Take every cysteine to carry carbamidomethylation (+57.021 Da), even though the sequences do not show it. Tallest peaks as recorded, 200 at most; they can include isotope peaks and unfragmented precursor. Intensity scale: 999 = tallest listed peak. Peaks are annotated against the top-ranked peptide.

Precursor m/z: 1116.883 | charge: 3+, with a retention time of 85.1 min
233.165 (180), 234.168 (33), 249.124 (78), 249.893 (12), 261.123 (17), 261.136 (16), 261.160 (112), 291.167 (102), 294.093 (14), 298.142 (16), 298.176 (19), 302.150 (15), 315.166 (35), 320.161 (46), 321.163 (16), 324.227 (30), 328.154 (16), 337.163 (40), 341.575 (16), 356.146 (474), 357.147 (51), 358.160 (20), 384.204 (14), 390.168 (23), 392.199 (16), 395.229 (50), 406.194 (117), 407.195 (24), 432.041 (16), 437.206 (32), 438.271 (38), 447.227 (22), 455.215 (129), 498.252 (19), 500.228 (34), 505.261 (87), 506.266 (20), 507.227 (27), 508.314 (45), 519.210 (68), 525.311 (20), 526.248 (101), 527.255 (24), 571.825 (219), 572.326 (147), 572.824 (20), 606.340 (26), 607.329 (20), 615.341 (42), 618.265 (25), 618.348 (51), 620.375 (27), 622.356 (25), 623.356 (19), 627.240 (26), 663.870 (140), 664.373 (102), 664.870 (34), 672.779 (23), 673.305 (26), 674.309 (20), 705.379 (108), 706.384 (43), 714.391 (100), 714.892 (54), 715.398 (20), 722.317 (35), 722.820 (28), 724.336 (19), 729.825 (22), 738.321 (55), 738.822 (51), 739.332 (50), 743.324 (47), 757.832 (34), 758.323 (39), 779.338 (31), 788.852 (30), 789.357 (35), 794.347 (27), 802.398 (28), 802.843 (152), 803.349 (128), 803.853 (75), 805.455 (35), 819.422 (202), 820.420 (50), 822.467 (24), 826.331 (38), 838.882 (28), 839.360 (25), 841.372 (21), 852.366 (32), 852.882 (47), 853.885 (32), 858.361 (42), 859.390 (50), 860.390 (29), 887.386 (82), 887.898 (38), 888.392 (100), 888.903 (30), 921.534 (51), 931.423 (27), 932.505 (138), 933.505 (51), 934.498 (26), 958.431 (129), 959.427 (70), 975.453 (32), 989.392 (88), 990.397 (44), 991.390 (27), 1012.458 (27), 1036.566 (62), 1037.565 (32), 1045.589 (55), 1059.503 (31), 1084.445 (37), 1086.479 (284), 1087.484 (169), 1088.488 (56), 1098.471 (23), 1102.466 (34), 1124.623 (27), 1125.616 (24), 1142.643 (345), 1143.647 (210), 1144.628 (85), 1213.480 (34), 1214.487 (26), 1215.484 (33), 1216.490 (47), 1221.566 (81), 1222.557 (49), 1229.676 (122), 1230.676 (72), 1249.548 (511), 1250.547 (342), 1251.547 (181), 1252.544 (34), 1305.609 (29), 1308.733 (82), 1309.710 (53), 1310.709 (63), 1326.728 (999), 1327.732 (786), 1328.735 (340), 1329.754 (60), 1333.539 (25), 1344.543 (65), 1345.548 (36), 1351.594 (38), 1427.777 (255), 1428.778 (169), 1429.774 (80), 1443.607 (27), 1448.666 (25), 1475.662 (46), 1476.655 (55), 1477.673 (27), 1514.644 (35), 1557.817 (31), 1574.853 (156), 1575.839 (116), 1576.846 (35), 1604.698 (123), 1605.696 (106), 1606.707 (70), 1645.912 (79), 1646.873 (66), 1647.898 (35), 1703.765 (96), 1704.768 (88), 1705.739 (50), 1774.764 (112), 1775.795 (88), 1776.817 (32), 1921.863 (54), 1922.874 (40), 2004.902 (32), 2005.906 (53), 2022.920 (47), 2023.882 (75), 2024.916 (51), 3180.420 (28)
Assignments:
| m/z | ion |
|---|---|
| 291.167 | y3 +SGK |
| 406.194 | y4 +D |
| 505.261 | y5 +V |
| 618.348 | y6 +L |
| 705.379 | y7 +S |
| 819.422 | y8 +N |
| 932.505 | y9 +L |
| 1045.589 | y10 +L |
| 1142.643 | y11 +P |
| 571.825 | y11++ |
| 1229.676 | y12 +S |
| 615.341 | y12++ |
| 1326.728 | y13 +P |
| 663.870 | y13++ |
| 1427.777 | y14 +T |
| 714.391 | y14++ |
| 1574.853 | y15 +F |
| 261.160 | b2 +FI |
| 392.199 | b3 +M |
| 507.227 | b4 +D |
| 887.386 | b7 +GWH |
| 958.431 | b8 +A |
| 1086.479 | b9 +Q |
| 1249.548 | b10 +Y |
| 1475.662 | b12 +PE |
| 738.321 | b12++ |
| 1604.698 | b13 +E |
| 802.843 | b13++ |
| 1703.765 | b14 +V |
| 1921.863 | b16 +AF |
| 2022.920 | b17 +T |
| 802.398 | y8-NH3 |
| 1124.623 | y11-H2O |
| 606.340 | y12-H2O++ |
| 1308.733 | y13-H2O |
| 1309.710 | y13-NH3 |
| 1557.817 | y15-NH3 |
| 2004.902 | b17-H2O |
| 2005.906 | b17-NH3 |
| 233.165 | a2 |
| 859.390 | a7 |
| 249.124 | int FT |
| 261.123 | int YP |
| 298.176 | int SPL |
| 302.150 | int AFT-H2O |
| 315.166 | int LNS |
| 320.161 | int AFT |
| 324.227 | int PLL |
| 337.163 | int HAQ |
| 356.146 | int PEE |
| 358.160 | int EEV |
| 390.168 | int YPE |
| 395.229 | int PSPL |
| 438.271 | int PLLN |
| 447.227 | int EVAF |
| 455.215 | int PEEV |
| 500.228 | int HAQY |
| 508.314 | int PSPLL |
| 519.210 | int YPEE |
| 526.248 | int PEEVA |
| 622.356 | int PSPLLN |
| 234.168 | a2 M+1 |
| 321.163 | int AFT M+1 |
| 357.147 | int PEE M+1 |
| 407.195 | y4 M+1 |
| 506.266 | y5 M+1 |
| 527.255 | int PEEVA M+1 |
| 572.326 | y11++ M+1 |
| 572.824 | y11++ M+2 |
| 623.356 | int PSPLLN M+1 |
| 664.373 | y13++ M+1 |
| 664.870 | y13++ M+2 |
| 706.384 | y7 M+1 |
| 714.892 | y14++ M+1 |
| 715.398 | y14++ M+2 |
| 738.822 | b12++ M+1 |
| 803.349 | b13++ M+1 |
| 803.853 | b13++ M+2 |
| 820.420 | y8 M+1 |
| 860.390 | a7 M+1 |
| 933.505 | y9 M+1 |
| 959.427 | b8 M+1 |
| 1087.484 | b9 M+1 |
| 1088.488 | b9 M+2 |
| 1143.647 | y11 M+1 |
| 1230.676 | y12 M+1 |
| 1250.547 | b10 M+1 |
| 1251.547 | b10 M+2 |
| 1252.544 | b10 M+3 |
| 1310.709 | y13-NH3 M+1 |
| 1327.732 | y13 M+1 |
| 1328.735 | y13 M+2 |
| 1428.778 | y14 M+1 |
| 1429.774 | y14 M+2 |
| 1476.655 | b12 M+1 |
| 1605.696 | b13 M+1 |
| 1606.707 | b13 M+2 |
| 1704.768 | b14 M+1 |
| 1922.874 | b16 M+1 |
Rank 1: FIMDGWHAQYPEEVAFTPSPLLNSLVDSGK [0.99]
Theoretical neutral mass: 3347.6173 Da; Share of listed intensity explained: 77%; Bonds covered: 23 of 29; Order taken from the database: F1-I2, G5-H7, P11-E12, S28-K30

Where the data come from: Digested with trypsin. Fragmentation technique: HCD.